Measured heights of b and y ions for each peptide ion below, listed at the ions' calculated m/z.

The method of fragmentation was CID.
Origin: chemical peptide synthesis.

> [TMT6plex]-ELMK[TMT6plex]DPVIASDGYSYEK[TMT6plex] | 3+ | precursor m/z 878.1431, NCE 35
359.213; 22.0 [b1] | 376.276; 21.0 [y1] | 378.210; 1.0 [y4++] | 459.742; 2.0 [y5++] | 472.297; 30.0 [b2]
480.801; 4.0 [b4++] | 488.253; 2.0 [y6++] | 505.318; 10.0 [y2] | 538.315; 100.0 [b5++] | 545.766; 2.0 [y7++]
586.841; 16.0 [b6++] | 589.282; 2.0 [y8++] | 603.337; 6.0 [b3] | 624.801; 2.0 [y9++] | 636.375; 15.0 [b7++]
668.382; 8.0 [y3] | 692.917; 14.0 [b8++] | 728.436; 19.0 [b9++] | 730.877; 3.0 [y11++] | 755.414; 14.0 [y4]
771.952; 6.0 [b10++] | 779.404; 7.0 [y12++] | 829.465; 25.0 [b11++] | 857.976; 13.0 [b12++] | 918.477; 9.0 [y5]
939.508; 16.0 [b13++] | 960.595; 2.0 [b4] | 975.498; 30.0 [y6] | 983.024; 6.0 [b14++] | 1015.546; 9.0 [y14++]
1064.555; 4.0 [b15++] | 1075.622; 8.0 [b5] | 1081.066; 4.0 [y15++] | 1090.525; 6.0 [y7] | 1129.077; 10.0 [b16++]
1137.608; 11.0 [y16++] | 1177.557; 10.0 [y8] | 1248.595; 10.0 [y9] | 1271.743; 2.0 [b7] | 1361.679; 5.0 [y10]
1384.827; 2.0 [b8] | 1455.865; 2.0 [b9] | 1557.800; 27.0 [y12]

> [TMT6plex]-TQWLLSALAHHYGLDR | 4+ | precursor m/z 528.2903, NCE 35
175.119; 1.5 [y1] | 384.868; 1.5 [y10+++] | 413.879; 7.4 [y11+++] | 449.220; 4.4 [y7++] | 451.574; 20.6 [y12+++]
459.276; 10.3 [b2] | 460.251; 5.9 [y4] | 484.738; 5.9 [y8++] | 489.269; 7.4 [y13+++] | 496.616; 1.5 [b11+++]
541.281; 14.7 [y9++] | 551.295; 2.9 [y14+++] | 576.799; 8.8 [y10++] | 620.315; 79.4 [y11++] | 623.315; 4.4 [y5]
645.356; 29.4 [b3] | 646.014; 16.2 [b15+++] | 676.857; 100.0 [y12++] | 733.399; 8.8 [y13++] | 744.420; 1.5 [b11++]
758.440; 20.6 [b4] | 760.374; 4.4 [y6] | 871.524; 1.5 [b5]

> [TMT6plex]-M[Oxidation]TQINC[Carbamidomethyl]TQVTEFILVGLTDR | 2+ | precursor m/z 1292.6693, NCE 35
561.299; 66.7 [y5] | 773.452; 66.7 [y7] | 1033.604; 100.0 [y9] | 1162.647; 33.3 [y10] | 1263.694; 100.0 [y11]
1551.734; 33.3 [b11] | 1591.869; 33.3 [y14] | 1751.900; 33.3 [y15] | 1811.887; 33.3 [b13] | 1865.943; 66.7 [y16]

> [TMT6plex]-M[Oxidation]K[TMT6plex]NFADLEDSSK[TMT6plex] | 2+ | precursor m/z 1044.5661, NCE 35
376.276; 15.0 [y1] | 463.308; 8.0 [y2] | 550.340; 73.0 [y3] | 591.323; 1.0 [b6++] | 665.367; 25.0 [y4]
712.386; 3.0 [b8++] | 769.900; 9.0 [b9++] | 794.409; 14.0 [y5] | 848.506; 8.0 [b3] | 856.467; 9.0 [y11++]
907.493; 100.0 [y6] | 995.575; 10.0 [b4] | 1022.520; 20.0 [y7] | 1066.612; 1.0 [b5] | 1093.557; 9.0 [y8]
1181.639; 56.0 [b6] | 1240.626; 6.0 [y9] | 1294.723; 5.0 [b7] | 1354.669; 4.0 [y10] | 1423.766; 11.0 [b8]
1538.792; 73.0 [b9] | 1711.927; 5.0 [y11] | 1712.857; 3.0 [b11]

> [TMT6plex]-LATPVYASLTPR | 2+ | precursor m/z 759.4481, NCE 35
272.172; 3.0 [y2] | 343.254; 34.0 [b1] | 373.219; 1.0 [y3] | 414.291; 40.0 [b2] | 486.303; 2.0 [y4]
515.339; 49.0 [b3] | 573.336; 5.0 [y5] | 644.373; 6.0 [y6] | 711.460; 22.0 [b5] | 807.436; 8.0 [y7]
874.524; 9.0 [b6] | 906.504; 2.0 [y8] | 945.561; 10.0 [b7] | 1003.557; 100.0 [y9] | 1032.593; 9.0 [b8]
1104.605; 32.0 [y10] | 1145.677; 5.0 [b9] | 1175.642; 51.0 [y11] | 1246.724; 12.0 [b10] | 1343.777; 3.0 [b11]

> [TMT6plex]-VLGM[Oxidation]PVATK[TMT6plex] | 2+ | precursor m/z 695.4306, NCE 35
329.239; 35.0 [b1] | 372.744; 1.0 [y5++] | 376.276; 27.0 [y1] | 442.323; 34.0 [b2] | 474.773; 2.0 [y7++]
477.323; 19.0 [y2] | 499.344; 27.0 [b3] | 531.315; 1.0 [y8++] | 548.361; 22.0 [y3] | 646.380; 42.0 [b4]
647.429; 19.0 [y4] | 743.432; 6.0 [b5] | 744.482; 100.0 [y5] | 842.501; 10.0 [b6] | 891.517; 6.0 [y6]
913.538; 8.0 [b7] | 948.539; 18.0 [y7] | 1014.586; 8.0 [b8] | 1061.623; 25.0 [y8]

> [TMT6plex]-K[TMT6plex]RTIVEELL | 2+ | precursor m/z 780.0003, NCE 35
479.334; 8.0 [b4++] | 528.868; 10.0 [b5++] | 587.428; 3.0 [b1] | 593.390; 40.0 [b6++] | 602.340; 2.0 [y5]
657.911; 100.0 [b7++] | 714.453; 84.0 [b8++] | 715.424; 7.0 [y6] | 743.529; 3.0 [b2] | 957.661; 2.0 [b4]
972.572; 3.0 [y8] | 1056.729; 2.0 [b5] | 1185.772; 2.0 [b6] | 1314.815; 4.0 [b7]

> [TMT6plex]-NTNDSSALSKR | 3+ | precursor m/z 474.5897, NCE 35
175.119; 22.7 [y1] | 252.169; 4.5 [y4++] | 287.687; 9.1 [y5++] | 303.214; 4.5 [y2] | 331.203; 13.6 [y6++]
344.213; 9.1 [b1] | 374.719; 27.3 [y7++] | 390.246; 27.3 [y3] | 432.233; 100.0 [y8++] | 445.261; 18.2 [b2]
503.330; 22.7 [y4] | 559.304; 9.1 [b3] | 574.367; 18.2 [y5] | 624.325; 9.1 [b10++] | 661.399; 22.7 [y6]
674.331; 22.7 [b4] | 748.431; 4.5 [y7] | 761.363; 4.5 [b5] | 919.432; 4.5 [b7]

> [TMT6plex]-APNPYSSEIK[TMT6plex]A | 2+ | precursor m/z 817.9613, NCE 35
301.207; 38.0 [b1] | 447.313; 22.0 [y2] | 512.303; 21.0 [b3] | 513.787; 5.0 [y7++] | 560.397; 25.0 [y3]
562.313; 15.0 [y8++] | 609.356; 2.0 [b4] | 619.335; 1.0 [y9++] | 667.861; 20.0 [y10++] | 689.440; 7.0 [y4]
772.419; 15.0 [b5] | 773.438; 74.0 [b10++] | 776.472; 16.0 [y5] | 859.451; 7.0 [b6] | 863.504; 30.0 [y6]
946.483; 3.0 [b7] | 1026.567; 7.0 [y7] | 1075.526; 21.0 [b8] | 1123.620; 55.0 [y8] | 1188.610; 11.0 [b9]
1237.663; 5.0 [y9] | 1334.715; 100.0 [y10]

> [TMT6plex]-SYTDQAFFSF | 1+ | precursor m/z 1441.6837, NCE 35
480.266; 5.0 [b2] | 581.313; 6.0 [b3] | 696.340; 86.0 [b4] | 824.399; 45.0 [b5] | 895.436; 72.0 [b6]
1042.504; 100.0 [b7] | 1189.573; 100.0 [b8] | 1276.605; 59.0 [b9]

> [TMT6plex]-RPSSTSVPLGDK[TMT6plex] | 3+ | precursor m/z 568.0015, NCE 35
331.208; 1.3 [y4++] | 376.276; 45.6 [y1] | 379.734; 2.5 [y5++] | 386.271; 2.5 [b1] | 423.238; 34.2 [b6++]
429.268; 3.8 [y6++] | 491.303; 12.7 [y2] | 521.298; 31.6 [b8++] | 548.324; 92.4 [y3] | 606.351; 16.5 [b10++]
661.408; 32.9 [y4] | 663.864; 32.9 [b11++] | 758.461; 100.0 [y5] | 845.468; 12.7 [b6] | 857.529; 2.5 [y6]
944.536; 59.5 [b7]

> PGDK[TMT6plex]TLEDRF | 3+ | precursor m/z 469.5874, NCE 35
155.081; 3.0 [b2] | 270.108; 18.0 [b3] | 314.187; 61.0 [b4++] | 322.187; 13.0 [y2] | 364.711; 13.0 [b5++]
390.698; 2.0 [y6++] | 421.253; 40.0 [b6++] | 437.214; 19.0 [y3] | 485.774; 8.0 [b7++] | 543.287; 25.0 [b8++]
566.257; 86.0 [y4] | 569.327; 26.0 [y7++] | 621.338; 1.0 [b9++] | 626.840; 46.0 [y8++] | 627.366; 5.0 [b4]
655.351; 100.0 [y9++] | 679.341; 34.0 [y5] | 728.414; 3.0 [b5] | 780.389; 21.0 [y6]

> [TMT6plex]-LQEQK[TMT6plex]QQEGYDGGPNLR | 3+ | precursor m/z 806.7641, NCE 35
343.254; 3.0 [b1] | 471.313; 3.0 [b2] | 499.299; 1.0 [y4] | 543.340; 5.0 [b5++] | 556.320; 1.0 [y5]
600.355; 6.0 [b3] | 607.369; 9.0 [b6++] | 613.342; 61.0 [y6] | 671.398; 12.0 [b7++] | 728.369; 7.0 [y7]
735.919; 25.0 [b8++] | 764.430; 8.0 [b9++] | 845.962; 12.0 [b10++] | 891.432; 2.0 [y8] | 903.475; 100.0 [b11++]
909.968; 8.0 [y14++] | 931.986; 4.0 [b12++] | 948.453; 13.0 [y9] | 960.497; 10.0 [b13++] | 974.490; 2.0 [y15++]
1038.519; 8.0 [y16++] | 1066.045; 10.0 [b15++] | 1077.496; 5.0 [y10] | 1085.672; 1.0 [b5] | 1122.587; 13.0 [b16++]
1205.555; 2.0 [y11] | 1213.730; 1.0 [b6] | 1333.613; 1.0 [y12]

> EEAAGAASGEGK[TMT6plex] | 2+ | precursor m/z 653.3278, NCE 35
259.092; 3.0 [b2] | 330.130; 7.0 [b3] | 376.276; 20.0 [y1] | 389.219; 2.0 [y6++] | 401.167; 9.0 [b4]
424.737; 1.0 [y7++] | 433.297; 68.0 [y2] | 453.248; 11.0 [y8++] | 458.188; 5.0 [b5] | 488.767; 24.0 [y9++]
524.285; 32.0 [y10++] | 529.225; 27.0 [b6] | 562.340; 26.0 [y3] | 588.807; 6.0 [y11++] | 600.262; 37.0 [b7]
619.361; 82.0 [y4] | 687.294; 19.0 [b8] | 706.393; 100.0 [y5] | 744.316; 6.0 [b9] | 777.430; 82.0 [y6]
848.468; 15.0 [y7] | 873.358; 29.0 [b10] | 905.489; 42.0 [y8] | 930.380; 11.0 [b11] | 976.526; 8.0 [y9]
1047.563; 3.0 [y10]